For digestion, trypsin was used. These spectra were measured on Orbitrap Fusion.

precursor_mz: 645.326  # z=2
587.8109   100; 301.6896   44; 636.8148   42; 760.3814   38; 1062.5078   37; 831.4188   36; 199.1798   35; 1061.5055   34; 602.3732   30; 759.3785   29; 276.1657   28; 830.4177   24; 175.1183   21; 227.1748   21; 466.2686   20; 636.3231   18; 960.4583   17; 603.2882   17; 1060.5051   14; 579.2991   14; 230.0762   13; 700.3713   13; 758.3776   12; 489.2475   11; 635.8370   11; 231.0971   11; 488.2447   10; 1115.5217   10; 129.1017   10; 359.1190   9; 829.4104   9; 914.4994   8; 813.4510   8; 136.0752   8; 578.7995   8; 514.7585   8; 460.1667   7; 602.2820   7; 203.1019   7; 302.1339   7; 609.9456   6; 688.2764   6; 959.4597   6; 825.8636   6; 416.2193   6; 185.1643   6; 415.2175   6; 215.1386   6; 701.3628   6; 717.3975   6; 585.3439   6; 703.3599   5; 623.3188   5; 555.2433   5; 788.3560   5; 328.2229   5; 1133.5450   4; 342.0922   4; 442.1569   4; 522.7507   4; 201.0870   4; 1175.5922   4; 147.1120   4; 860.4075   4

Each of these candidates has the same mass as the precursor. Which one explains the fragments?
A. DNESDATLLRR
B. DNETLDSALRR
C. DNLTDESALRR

B, which is DNETLDSALRR. Number of matched b and y ions: 6 for A, 11 for B and 7 for C.

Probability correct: 99%
Ions assigned: 175.12: y1; 203.10: int. ET-28; 215.14: int. TL; 230.08: b2; 231.10: int. ET; 301.69: y5(2+); 342.09: b3-17; 359.12: b3; 442.16: b4-18; 460.17: b4; 466.27: y8(2+); 555.24: b5-18; 579.30: y10-17(2+); 585.34: y5-17; 587.81: y10(2+); 602.37: y5; 636.32: prec-18(2+); 636.81: prec-17(2+); 688.28: b6; 700.37: y6-17; 717.40: y6; 813.45: y7-17; 914.50: y8-17; 1115.52: b10